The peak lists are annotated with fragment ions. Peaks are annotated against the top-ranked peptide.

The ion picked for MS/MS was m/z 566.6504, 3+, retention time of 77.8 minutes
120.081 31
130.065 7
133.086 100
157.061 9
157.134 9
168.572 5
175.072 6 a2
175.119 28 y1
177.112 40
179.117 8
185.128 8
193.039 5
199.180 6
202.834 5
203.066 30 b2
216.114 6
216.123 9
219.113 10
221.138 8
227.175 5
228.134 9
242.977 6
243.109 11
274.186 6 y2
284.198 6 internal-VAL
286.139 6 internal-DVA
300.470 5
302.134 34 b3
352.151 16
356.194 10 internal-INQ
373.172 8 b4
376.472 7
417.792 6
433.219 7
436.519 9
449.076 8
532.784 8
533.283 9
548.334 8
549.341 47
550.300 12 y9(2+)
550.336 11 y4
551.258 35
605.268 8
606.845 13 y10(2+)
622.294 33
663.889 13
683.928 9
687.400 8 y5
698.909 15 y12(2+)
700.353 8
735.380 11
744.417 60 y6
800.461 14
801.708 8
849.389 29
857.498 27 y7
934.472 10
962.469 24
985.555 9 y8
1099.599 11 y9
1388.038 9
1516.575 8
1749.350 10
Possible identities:
1. SDVALINQIGHYIVR - 99%
Mods: none
Chemical formula: C76H124N22O22
Monoisotopic mass: 1696.9261 Da
Precursor error: +2.0 ppm
Intensity explained: 32%
Cleavages seen: 12 of 14
Source protein: Octaprenyl diphosphate synthase (THSYN_24335, A0A2K8UDV0)
Protein positions: 27-41
Organism: Candidatus Thiodictyon
Precursor neutral mass: 1696.929 Da

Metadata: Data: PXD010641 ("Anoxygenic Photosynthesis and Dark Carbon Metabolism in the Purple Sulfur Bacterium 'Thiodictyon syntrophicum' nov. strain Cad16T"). Derived from Candidatus Thiodictyon syntrophicum str. Cad16. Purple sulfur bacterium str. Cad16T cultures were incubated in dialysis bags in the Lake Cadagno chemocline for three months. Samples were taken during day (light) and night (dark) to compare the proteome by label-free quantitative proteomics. Recorded for this sample: strain: Cad16T; genome: GCA_002813775.1; material: cells from in situ dialysis bag culture; medium: autotrophic Pfennig's medium II; setting: Lake Cadagno chemocline, in situ. Proteins were cut into peptides with trypsin. MS instrument: Q Exactive | fragmentation: HCD.